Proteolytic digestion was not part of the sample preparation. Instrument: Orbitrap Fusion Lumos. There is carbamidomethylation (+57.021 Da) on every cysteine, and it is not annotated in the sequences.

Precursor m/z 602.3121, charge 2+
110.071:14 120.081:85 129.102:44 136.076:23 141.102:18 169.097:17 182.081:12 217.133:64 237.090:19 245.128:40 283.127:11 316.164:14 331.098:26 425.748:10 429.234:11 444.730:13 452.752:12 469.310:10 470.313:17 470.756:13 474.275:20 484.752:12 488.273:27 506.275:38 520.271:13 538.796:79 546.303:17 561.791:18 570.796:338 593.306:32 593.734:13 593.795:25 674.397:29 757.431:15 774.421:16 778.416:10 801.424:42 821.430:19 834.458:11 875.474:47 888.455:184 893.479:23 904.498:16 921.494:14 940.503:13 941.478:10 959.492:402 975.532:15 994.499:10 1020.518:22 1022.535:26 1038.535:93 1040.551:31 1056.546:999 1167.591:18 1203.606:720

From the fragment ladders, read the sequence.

The 2+ precursor ion, m/z 602.3121, has neutral mass 1202.610 Da.

Reading from the C-terminal end, the y series starts at water plus a proton (19.018):
y1 182.081: +163.063 = Y
y2 283.127: +101.046 = T
y ion 801.424: +518.297 = a stretch that the mass alone does not identify
y ion 888.455: +87.031 = S
y ion 959.492: +71.037 = A
y ion 1056.546: +97.054 = P
MH+ - last y ion: 147.07 = F

Starting from a proton (1.007), the b series reads from the N-terminus:
b2 245.128: +244.121 = possibly F + P, or L/I + M (order not shown)
b3 316.164: +71.036 = A
b ion 834.458: +518.294 = a stretch that the mass alone does not identify
b ion 921.494: +87.036 = S
b ion 1022.535: +101.041 = T
Final b -> MH+ less water: 163.07 = Y

b 834.458 plus y 801.424 differs from the neutral mass plus two protons by 431.26 = a stretch that the mass alone does not identify

Combined: FPAS(431.26 Da)STY. These steps give only the mass of each gap.

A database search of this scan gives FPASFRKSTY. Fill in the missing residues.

Gap 431.26 -> FRK (431.264)
Whole peptide: calculated 1202.608 Da, measured 1202.610.

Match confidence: firm, 99%
Annotated peaks:
182.081 → y1+
283.127 → y2+
801.424 → y6+
888.455 → y7+
444.730 → y7++
959.492 → y8+
1056.546 → y9+
245.128 → b2+
316.164 → b3+
834.458 → b7+
921.494 → b8+
1022.535 → b9+
941.478 → y8-H2O+
1038.535 → y9-H2O+
217.133 → a2+
593.306 → prec-H2O++
593.795 → prec-NH3++
1203.606 → prec+
141.102 → internal PA-CO
169.097 → internal PA
120.081 → F immonium
136.076 → Y immonium